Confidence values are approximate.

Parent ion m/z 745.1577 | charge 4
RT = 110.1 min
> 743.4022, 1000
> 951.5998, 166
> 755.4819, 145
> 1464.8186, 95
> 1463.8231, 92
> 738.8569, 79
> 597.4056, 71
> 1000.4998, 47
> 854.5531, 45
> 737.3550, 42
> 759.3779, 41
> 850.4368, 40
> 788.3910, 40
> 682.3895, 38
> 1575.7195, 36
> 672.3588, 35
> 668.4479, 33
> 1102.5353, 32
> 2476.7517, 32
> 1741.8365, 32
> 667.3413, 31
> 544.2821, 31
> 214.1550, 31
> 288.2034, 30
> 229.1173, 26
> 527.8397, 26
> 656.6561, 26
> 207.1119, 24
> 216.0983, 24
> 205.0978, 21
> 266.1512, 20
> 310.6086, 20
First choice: C(+57.02)STKPRPPPGPWDVPSPGLPVSAPILVR
Confidence: fairly high, 90%
Mods: carbamidomethylation on C1; Molecular formula: C136H217N37O36S; Calculated monoisotopic mass: 2976.6008 Da; Precursor mass error: +0.3 ppm; Matched intensity: 25%; Cleavages seen: 7 of 27; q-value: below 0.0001; From protein: Cyclic GMP-AMP synthase (CGAS, Q8N884); Organism: Homo sapiens; Precursor neutral mass: 2976.602 Da; Residues whose order the peaks leave open: C1-D13, P15-L19, P24-R28
Labelled peaks:
m/z 597.4056: y5+
m/z 668.4479: y6+
m/z 738.8569: b13++
m/z 755.4819: y7+
m/z 788.3910: b14++
m/z 854.5531: y8+
m/z 951.5998: y9+
m/z 1741.8365: b16-H2O+

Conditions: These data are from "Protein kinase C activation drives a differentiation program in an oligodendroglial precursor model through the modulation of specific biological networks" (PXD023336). Sample organism: Homo sapiens. Experimental condition: strain: MO3.13 oligodendroglial cell line; material: cells; treatment: untreated control; medium: DMEM high glucose with 10% FBS. Proteins were proteolysed with trypsin. Instrument: Q Exactive (fragmentation by HCD).